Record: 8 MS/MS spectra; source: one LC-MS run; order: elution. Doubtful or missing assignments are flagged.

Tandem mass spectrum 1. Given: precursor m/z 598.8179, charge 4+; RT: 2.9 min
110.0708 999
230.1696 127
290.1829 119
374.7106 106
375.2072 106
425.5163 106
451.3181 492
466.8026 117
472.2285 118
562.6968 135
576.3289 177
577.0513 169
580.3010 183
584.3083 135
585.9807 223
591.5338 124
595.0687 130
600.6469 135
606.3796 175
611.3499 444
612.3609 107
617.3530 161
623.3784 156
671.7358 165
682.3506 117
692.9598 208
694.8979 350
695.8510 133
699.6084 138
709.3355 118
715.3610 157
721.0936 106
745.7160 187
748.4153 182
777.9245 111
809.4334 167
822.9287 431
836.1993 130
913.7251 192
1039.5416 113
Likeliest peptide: [TMTpro]-LSTLTRPC[Carbamidomethyl]PGPC[Carbamidomethyl]HC[Carbamidomethyl]K[TMTpro] 90%
Modifications: a TMTpro tag on the N-terminus, carbamidomethylation on C8, carbamidomethylation on C12, carbamidomethylation on C14 and a TMTpro tag on K15
Error: -1.9 ppm
Bonds covered: 5 of 14
Source protein: Kinesin-like protein KIF1A (KIF1A, Q12756)
Taxon: Homo sapiens
Fragment ions: 451.32 y1 +K[TMTpro] | 611.35 y2 +C[Carbamidomethyl] | 748.42 y3 +H | 374.71 y3++ | 606.38 b3 +[TMTpro]-LST | 617.35 b8++ | 822.93 b12++ | 110.07 imm. H

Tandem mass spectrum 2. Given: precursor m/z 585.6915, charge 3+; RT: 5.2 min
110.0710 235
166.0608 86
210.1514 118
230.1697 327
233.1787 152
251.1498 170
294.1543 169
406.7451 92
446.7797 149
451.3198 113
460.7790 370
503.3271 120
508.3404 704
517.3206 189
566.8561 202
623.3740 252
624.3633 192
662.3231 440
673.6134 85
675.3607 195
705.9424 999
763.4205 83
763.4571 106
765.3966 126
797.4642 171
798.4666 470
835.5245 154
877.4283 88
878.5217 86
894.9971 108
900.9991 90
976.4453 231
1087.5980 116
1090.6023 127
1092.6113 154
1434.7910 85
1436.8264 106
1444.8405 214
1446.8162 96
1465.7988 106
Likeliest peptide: [TMTpro]-TTTRRIVDGK[TMTpro] 45%; or something unlisted 55%
Fragment ions: 451.32 y1 +K[TMTpro] | 508.34 y2 +G | 623.37 y3 +D | 835.52 y5 +IV | 460.78 b5++ | 517.32 b6++ +I | 566.86 b7++ +V | 624.36 b8++ +D

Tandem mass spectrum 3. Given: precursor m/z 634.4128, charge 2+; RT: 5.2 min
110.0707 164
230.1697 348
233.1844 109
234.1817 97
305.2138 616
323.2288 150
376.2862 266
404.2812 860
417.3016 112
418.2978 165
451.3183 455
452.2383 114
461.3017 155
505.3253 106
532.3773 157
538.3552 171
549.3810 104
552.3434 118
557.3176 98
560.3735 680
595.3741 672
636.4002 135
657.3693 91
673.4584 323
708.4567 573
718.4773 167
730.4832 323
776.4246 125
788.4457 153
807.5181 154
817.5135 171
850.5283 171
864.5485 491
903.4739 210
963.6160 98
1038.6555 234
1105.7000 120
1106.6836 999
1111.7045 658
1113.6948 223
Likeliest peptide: [TMTpro]-VGGIVSK[TMTpro] 35%; or something unlisted 65%
Fragment ions: 451.32 y1 +K[TMTpro] | 538.36 y2 +S | 807.52 y5 +GIV | 864.55 y6 +G | 404.28 b1 +[TMTpro]-V | 461.30 b2 +G | 730.48 b5 +GIV | 817.51 b6 +S | 376.29 a1 | 305.21 tag ion

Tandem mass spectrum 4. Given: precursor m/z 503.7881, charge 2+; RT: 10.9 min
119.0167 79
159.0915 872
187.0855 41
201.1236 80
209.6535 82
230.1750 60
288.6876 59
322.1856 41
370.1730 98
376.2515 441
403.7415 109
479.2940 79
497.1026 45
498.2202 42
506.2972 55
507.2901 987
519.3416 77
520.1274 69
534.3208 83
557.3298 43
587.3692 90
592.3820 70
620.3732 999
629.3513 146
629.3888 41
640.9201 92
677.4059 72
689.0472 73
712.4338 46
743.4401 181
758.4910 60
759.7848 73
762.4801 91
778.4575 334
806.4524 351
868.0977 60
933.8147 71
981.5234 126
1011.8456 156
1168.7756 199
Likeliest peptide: unidentified

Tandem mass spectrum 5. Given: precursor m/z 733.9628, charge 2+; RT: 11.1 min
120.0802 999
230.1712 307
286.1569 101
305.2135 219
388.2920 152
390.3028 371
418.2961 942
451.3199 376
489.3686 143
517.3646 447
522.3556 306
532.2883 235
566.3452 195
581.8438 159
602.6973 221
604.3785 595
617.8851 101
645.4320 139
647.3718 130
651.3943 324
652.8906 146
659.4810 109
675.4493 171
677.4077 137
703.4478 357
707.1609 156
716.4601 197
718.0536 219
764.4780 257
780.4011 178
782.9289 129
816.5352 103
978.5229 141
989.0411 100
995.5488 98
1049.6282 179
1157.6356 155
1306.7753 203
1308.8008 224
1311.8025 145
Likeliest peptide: [TMTpro]-LWVIEAK[TMTpro] 85%; or something unlisted 15%
Modifications: a TMTpro tag on the N-terminus and a TMTpro tag on K7
Error: -3.0 ppm
Bonds covered: 6 of 6
Source protein: Disabled homolog 2-interacting protein (DAB2IP, Q5VWQ8)
Taxon: Homo sapiens
Fragment ions: 451.32 y1 +K[TMTpro] | 522.36 y2 +A | 651.39 y3 +E | 764.48 y4 +I | 1049.63 y6 +WV | 418.30 b1 +[TMTpro]-L | 604.38 b2 +W | 703.45 b3 +V | 816.54 b4 +I | 390.30 a1 | 675.45 a3 | 305.21 tag ion

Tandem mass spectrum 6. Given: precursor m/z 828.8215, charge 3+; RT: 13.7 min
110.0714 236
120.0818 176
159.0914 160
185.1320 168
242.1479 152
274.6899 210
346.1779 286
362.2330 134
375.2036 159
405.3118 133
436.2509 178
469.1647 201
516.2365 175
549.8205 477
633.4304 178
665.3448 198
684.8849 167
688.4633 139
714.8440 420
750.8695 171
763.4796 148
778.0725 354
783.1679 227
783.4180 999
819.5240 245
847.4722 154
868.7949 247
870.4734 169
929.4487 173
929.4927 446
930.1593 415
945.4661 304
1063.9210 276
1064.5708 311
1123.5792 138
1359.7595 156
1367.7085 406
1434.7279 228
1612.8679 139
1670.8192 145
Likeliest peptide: unassigned

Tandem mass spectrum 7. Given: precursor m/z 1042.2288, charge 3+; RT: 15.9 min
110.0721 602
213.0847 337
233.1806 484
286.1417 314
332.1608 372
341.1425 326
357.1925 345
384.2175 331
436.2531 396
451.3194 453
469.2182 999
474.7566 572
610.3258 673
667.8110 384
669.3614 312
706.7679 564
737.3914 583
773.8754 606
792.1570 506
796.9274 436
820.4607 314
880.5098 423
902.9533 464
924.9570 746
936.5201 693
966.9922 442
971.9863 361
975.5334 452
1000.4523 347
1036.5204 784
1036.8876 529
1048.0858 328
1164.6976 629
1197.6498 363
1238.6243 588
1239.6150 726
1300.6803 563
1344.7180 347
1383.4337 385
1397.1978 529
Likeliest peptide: [TMTpro]-EFNLQNMGLPDFHIPENLFLK[TMTpro] 60%; or something unlisted 40%
Fragment ions: 451.32 y1 +K[TMTpro] | 1164.70 y7 | 936.52 b5 | 1238.62 b8 +NMG | 971.99 b14-H2O++ | 110.07 imm. H

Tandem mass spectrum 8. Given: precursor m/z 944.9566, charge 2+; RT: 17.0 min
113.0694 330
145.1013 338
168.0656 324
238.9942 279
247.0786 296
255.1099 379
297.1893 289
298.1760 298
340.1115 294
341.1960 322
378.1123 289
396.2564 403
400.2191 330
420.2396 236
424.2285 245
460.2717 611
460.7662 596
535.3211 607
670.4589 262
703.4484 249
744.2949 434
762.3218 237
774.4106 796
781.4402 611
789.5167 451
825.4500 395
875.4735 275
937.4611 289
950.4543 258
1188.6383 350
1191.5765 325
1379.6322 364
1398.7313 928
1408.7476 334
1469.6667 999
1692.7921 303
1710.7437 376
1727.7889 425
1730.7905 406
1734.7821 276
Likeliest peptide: unidentified

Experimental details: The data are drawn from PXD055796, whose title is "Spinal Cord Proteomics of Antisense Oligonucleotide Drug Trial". Taxonomy: Homo sapiens. The sample: run type: fraction series; material: spinal cord tissue; extract: high-pH reversed-phase peptide fraction; fraction: 28. Digestion: trypsin. Instrument used: Orbitrap Astral. Fragmentation used: HCD.